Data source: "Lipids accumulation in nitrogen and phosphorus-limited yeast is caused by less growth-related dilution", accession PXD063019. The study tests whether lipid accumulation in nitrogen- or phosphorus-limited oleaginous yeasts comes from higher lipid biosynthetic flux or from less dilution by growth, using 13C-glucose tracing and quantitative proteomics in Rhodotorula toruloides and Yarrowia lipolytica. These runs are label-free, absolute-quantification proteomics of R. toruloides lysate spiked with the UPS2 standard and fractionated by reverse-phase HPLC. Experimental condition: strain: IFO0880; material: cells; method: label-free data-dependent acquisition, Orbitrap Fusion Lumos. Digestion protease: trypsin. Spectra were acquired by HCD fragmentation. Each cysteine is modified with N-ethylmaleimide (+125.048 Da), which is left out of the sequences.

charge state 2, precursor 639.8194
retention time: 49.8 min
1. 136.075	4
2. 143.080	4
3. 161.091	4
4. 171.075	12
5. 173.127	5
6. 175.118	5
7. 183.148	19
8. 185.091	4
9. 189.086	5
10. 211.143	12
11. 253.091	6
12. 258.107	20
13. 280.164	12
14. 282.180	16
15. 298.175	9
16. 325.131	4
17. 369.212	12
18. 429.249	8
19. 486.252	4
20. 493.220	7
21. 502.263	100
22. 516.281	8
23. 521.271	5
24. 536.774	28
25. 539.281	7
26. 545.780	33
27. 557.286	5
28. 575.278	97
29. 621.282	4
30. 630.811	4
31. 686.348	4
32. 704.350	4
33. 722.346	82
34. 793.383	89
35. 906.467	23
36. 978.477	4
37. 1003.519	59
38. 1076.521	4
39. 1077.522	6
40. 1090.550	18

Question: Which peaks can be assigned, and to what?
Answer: y9++ 502.263; y5+ 575.278; y7+ 793.383; y6+ 722.346; y9+ 1003.519; y10++ 545.780; y10-H2O++ 536.774; y8+ 906.467; b3-H2O+ 258.107; PL-CO internal 183.148; y10+ 1090.550; PLA internal 282.180; PL internal 211.143; SPLA internal 369.212; b2-H2O+ 171.075; SPL-H2O internal 280.164; SPL internal 298.175; PLAF internal 429.249; b6-H2O+ 539.281; b2+ 189.086; y1+ 175.118; b7-H2O+ 686.348; a2+ 161.091; SP internal 185.091; precursor-H2O++ 630.811; b5+ 486.252

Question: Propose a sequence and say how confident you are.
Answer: STSPLAFPSSER
Match probability: 0.99
Competing matches: n/a

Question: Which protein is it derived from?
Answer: DNA helicase (RHTO0S_26e01090g, A0A061BJ34, Rhodotorula toruloides), residues 18 to 29 (not unique: other genes encoding it, 1).

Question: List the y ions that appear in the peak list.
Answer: y1, y5, y6, y7, y8, y9 and y10.